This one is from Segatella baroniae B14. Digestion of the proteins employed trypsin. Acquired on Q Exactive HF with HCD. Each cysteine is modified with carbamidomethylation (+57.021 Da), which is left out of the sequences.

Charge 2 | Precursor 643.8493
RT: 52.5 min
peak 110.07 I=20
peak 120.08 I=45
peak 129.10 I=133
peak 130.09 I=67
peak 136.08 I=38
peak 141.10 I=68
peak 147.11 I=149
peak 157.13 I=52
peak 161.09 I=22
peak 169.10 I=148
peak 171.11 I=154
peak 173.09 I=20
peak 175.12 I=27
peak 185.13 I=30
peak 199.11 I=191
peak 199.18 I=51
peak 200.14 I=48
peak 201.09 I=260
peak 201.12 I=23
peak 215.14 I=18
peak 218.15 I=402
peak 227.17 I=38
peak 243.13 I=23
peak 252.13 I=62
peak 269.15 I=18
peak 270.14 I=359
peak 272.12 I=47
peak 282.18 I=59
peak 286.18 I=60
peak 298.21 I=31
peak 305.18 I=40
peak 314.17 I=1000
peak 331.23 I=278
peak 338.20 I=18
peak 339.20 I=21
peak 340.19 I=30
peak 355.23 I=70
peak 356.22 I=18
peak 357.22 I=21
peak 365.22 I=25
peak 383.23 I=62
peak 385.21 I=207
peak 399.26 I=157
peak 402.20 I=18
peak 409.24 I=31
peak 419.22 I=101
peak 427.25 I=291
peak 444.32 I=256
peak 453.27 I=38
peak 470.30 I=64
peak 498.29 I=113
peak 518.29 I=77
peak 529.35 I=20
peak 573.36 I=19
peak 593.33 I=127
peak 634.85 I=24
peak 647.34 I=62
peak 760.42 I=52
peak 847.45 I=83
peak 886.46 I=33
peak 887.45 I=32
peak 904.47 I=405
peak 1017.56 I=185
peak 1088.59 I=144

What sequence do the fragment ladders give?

The neutral mass calculated from the precursor m/z 643.8493 and charge 2+ is 1285.684 Da.

From a start of water plus a proton (19.018), the y ions read from the C-terminal end:
y1 147.11: +128.09 = K
y3 305.18: +158.07 = a gap that could be A + S, or G + T
y4 419.22: +114.04 = N
y5 518.29: +99.07 = V
y6 647.34: +129.05 = E
y7 760.42: +113.08 = L/I
y8 847.45: +87.03 = S
y9 904.47: +57.02 = G
y10 1017.56: +113.09 = L/I
y11 1088.59: +71.03 = A
Delta mass, final y ion to intact peptide (MH+): 198.10 = a gap that could be P + T

Start at 1.007 (a proton) and follow the b series from the N-terminus:
b2 199.11: +198.10 = a gap that could be P + T
b3 270.14: +71.03 = A
b4 383.23: +113.09 = L/I

Result: [198.10 Da]ALGSLEVN[158.07 Da]K, incomplete where a mass is shown. Leu and Ile weigh the same, so both are written L.

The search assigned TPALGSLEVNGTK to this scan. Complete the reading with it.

Gap 198.10 -> TP (198.100)
Gap 158.07 -> GT (158.069)
Its calculated mass is 1285.688 Da, and the precursor gives 1285.684.

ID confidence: 0.99
Fragment assignments: y_1 147.11, y_3 305.18, y_4 419.22, y_5 518.29, y_6 647.34, y_7 760.42, y_8 847.45, y_9 904.47, y_10 1017.56, y_11 1088.59, y_12++ 593.33, b_2 199.11, b_3 270.14, b_4 383.23, y_1-H2O 129.10, y_1-NH3 130.09, y_4-NH3 402.20, y_9-H2O 886.46, y_9-NH3 887.45, b_3-H2O 252.13, b_4-H2O 365.22, a_2 171.11, a_4 355.23, precursor-H2O++ 634.85, internal-PAL 282.18, internal-PALG 339.20